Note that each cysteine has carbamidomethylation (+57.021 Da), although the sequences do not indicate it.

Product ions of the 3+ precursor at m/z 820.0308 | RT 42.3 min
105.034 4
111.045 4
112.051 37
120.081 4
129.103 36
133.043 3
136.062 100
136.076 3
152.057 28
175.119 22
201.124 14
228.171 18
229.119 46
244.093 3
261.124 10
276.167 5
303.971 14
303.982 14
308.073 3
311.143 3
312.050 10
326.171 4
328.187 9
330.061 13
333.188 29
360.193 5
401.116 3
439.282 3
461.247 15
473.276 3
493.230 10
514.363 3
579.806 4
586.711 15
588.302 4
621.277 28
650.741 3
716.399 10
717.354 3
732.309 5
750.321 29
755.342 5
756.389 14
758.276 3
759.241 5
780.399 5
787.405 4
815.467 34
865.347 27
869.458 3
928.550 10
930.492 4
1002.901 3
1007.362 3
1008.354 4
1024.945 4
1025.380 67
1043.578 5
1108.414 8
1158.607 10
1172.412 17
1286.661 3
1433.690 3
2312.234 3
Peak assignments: 175.119 [y1], 276.167 [y2], 333.188 [y3], 461.247 [y4], 621.277 [y5], 311.143 [y5^2], 750.321 [y6], 865.347 [y7], 1025.380 [y8], 1172.412 [y9], 586.711 [y9^2], 650.741 [y10^2], 229.119 [b2], 328.187 [b3], 716.399 [b6], 815.467 [b7], 928.550 [b8], 1043.578 [b9], 1158.607 [b10], 579.806 [b10^2], 1286.661 [b11], 1433.690 [b12], 717.354 [b12^2], 732.309 [y6-H2O], 1007.362 [y8-H2O], 1008.354 [y8-NH3], 1108.414 [y9-CH4SO], 201.124 [a2], 228.171 [int. VK], 244.093 [int. DQ], 261.124 [int. PY], 308.073 [int. M[+15.9949]C], 360.193 [int. PYV], 473.276 [int. PYVL], 588.302 [int. PYVLD], 133.043 [immonium C(cam)], 136.076 [immonium Y]
Shortlist:
#1 VEVKPYVLDDQM[+15.9949]CDECQGTR | confident
Modifications: oxidation on M12 | Molecular formula: C100H160N28O38S3 | Precursor mass error: +3.9 ppm | Intensity explained: 59% | Cleavages seen: 16 of 19 | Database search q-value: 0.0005 | Protein match: Cytoplasmic polyadenylation element-binding protein 3 (Cpeb3, Q7TN99) | Location: 642-661 | Observed mass: 2457.071 Da | Stretches of unproven order: V1-E2, K4-Y6

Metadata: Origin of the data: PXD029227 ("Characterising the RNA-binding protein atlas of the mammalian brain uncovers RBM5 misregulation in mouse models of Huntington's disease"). The sample analysed here came from Mus musculus. The peptides come from proteins digested with trypsin. How were the ions fragmented? By HCD.